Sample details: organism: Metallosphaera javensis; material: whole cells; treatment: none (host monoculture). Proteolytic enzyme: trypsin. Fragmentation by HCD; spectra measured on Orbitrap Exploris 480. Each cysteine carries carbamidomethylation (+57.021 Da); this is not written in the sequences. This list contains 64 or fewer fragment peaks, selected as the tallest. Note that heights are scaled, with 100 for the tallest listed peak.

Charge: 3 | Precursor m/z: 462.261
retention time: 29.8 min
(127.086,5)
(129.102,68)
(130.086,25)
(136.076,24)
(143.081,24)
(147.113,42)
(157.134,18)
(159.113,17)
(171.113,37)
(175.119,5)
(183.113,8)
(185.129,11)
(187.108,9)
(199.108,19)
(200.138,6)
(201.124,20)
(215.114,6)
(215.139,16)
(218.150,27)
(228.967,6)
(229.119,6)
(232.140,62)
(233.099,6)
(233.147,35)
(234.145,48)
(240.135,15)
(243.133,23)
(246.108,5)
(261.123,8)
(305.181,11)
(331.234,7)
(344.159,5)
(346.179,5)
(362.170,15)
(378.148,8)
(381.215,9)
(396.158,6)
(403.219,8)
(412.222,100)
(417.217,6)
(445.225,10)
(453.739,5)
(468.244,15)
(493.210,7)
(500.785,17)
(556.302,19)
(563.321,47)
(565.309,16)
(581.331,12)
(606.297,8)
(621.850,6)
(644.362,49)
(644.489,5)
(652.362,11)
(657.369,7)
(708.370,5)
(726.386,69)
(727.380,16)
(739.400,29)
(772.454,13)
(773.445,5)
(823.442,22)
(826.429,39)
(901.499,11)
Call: AALEVEKPEISAK (very high, 99%)
Explained intensity: 30%; Cleavages seen: 10 of 12; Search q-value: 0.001; Observed mass: 1383.761 Da
Fragment annotation: 129.102 (y1-18), 130.086 (y1-17), 143.081 (b2), 147.113 (y1), 200.138 (y2-18), 201.124 (y2-17), 218.150 (y2), 305.181 (y3), 500.785 (y9^2+), 556.302 (y10-18^2+), 565.309 (y10^2+), 621.850 (y11^2+), 644.362 (y6), 657.369 (y12^2+), 772.454 (y7), 901.499 (y8)